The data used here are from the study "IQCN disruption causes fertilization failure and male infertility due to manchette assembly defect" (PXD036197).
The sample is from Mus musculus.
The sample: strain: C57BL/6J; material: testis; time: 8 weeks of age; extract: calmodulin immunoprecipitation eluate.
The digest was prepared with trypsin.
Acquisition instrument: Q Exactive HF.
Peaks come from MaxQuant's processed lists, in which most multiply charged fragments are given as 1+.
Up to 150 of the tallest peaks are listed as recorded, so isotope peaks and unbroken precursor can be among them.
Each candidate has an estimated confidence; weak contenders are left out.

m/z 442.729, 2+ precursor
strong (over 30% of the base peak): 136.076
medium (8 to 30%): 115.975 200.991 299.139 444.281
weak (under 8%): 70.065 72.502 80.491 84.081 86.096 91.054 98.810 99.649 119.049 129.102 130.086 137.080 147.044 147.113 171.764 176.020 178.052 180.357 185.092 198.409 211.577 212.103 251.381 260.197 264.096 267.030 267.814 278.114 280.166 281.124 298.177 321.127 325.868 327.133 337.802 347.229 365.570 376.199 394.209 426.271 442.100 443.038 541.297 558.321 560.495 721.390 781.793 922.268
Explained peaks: 136.076 -> imm(Y), 299.139 -> a2, 212.103 -> internal NP, 260.197 -> y2, 558.321 -> y5, 137.080 -> imm(Y) 13C, 147.113 -> y1, 280.166 -> internal PSL-18, 347.229 -> y3, 129.102 -> y1-18, 84.081 -> imm(K-17), 130.086 -> y1-17, 278.114 -> internal YN, 185.092 -> internal PS, 426.271 -> y4-18, 86.096 -> imm(L/I), 541.297 -> y5-17, 721.390 -> y6, 70.065 -> imm(P), 298.177 -> internal PSL, 327.133 -> b2
Assignment: YYNPSLK
Assignment confidence: very high, 98%
Modified residues: none | Measured neutral mass: 883.443 Da | Order taken from the database: N3-P4